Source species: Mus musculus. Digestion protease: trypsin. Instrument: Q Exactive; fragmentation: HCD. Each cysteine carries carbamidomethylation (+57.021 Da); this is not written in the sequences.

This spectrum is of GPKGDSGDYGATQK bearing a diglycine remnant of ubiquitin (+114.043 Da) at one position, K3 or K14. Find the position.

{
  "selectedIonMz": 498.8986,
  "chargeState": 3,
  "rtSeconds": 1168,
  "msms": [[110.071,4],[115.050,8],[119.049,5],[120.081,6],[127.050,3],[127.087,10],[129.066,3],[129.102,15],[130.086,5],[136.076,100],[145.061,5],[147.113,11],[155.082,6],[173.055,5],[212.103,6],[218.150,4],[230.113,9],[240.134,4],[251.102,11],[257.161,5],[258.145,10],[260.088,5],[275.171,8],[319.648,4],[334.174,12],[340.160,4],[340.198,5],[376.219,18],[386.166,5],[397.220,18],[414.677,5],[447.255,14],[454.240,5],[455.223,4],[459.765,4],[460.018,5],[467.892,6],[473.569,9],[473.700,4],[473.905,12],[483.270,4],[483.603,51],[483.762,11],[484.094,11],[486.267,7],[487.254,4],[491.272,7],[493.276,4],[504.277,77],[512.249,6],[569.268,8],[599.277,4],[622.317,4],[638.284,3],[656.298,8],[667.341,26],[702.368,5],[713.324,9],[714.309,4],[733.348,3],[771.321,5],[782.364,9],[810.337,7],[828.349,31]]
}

The ions y5 at 504.277, y6 at 667.341 and b8 at 828.349 fit K3 and not K14. Site: K3. Peptide: GPK[+114.0429]GDSGDYGATQK.

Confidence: 98%
Labelled peaks: 147.113 y1 +K, 275.171 y2 +Q, 376.219 y3 +T, 447.255 y4 +A, 504.277 y5 +G, 667.341 y6 +Y, 334.174 y6++, 782.364 y7 +D, 155.082 b2 +GP, 397.220 b3 +K[+114.0429], 454.240 b4 +G, 569.268 b5 +D, 656.298 b6 +S, 713.324 b7 +G, 828.349 b8 +D, 414.677 b8++, 129.102 y1-H2O, 130.086 y1-NH3, 257.161 y2-H2O, 258.145 y2-NH3, 486.267 y5-H2O, 487.254 y5-NH3, 638.284 b6-H2O, 319.648 b6-H2O++, 810.337 b8-H2O, 127.087 a2, 127.050 int(SG-H2O), 129.066 int(GA), 145.061 int(SG), 173.055 int(GD), 212.103 int(TQ-H2O), 230.113 int(TQ), 260.088 int(GDS), 340.198 int(PK[+114.0429]), 512.249 int(PK[+114.0429]GD), 599.277 int(PK[+114.0429]GDS), 136.076 imm(Y)